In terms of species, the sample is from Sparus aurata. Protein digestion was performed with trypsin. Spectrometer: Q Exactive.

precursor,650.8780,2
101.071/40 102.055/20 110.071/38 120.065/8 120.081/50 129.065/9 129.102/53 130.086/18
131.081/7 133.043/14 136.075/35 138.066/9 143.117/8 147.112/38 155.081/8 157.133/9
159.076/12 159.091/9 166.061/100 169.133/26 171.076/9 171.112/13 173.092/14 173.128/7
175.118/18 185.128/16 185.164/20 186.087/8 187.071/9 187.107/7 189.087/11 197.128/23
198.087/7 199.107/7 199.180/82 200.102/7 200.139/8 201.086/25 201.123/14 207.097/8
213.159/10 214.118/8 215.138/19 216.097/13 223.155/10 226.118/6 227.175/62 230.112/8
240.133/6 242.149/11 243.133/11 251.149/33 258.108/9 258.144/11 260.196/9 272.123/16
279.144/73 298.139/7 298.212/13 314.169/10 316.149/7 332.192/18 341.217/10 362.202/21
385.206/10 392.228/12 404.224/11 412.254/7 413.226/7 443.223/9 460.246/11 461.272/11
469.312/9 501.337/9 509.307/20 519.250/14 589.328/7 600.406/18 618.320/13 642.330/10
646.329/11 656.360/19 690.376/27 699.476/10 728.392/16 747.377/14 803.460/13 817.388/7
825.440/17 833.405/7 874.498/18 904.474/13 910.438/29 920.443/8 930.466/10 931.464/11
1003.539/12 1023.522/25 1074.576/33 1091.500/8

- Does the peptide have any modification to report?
  None to report.

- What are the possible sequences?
  LLAEALTQVSQK
Certainty: near certain

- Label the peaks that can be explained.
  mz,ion
147.11,y1
362.20,y3
461.27,y4
589.33,y5
690.38,y6
803.46,y7
874.50,y8
1003.54,y9
1074.58,y10
227.18,b2
298.21,b3
129.10,y1-H2O
130.09,y1-NH3
258.14,y2-NH3
199.18,a2
272.12,AEA internal
314.17,LAE internal
385.21,LAEA internal
443.22,QVSQ internal
101.07,imm(Q)
102.06,imm(E)

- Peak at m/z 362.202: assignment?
  m/z 362.202: y3, the last 3 residues (SQK), charge 1+.

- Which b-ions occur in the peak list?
  b2 and b3.

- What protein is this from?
  Protein kinase C (PRKCD, A0A671W994), residues 354 to 365.

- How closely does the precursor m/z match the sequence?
  The m/z should be 650.8772 in theory, so the error is +1.3 ppm.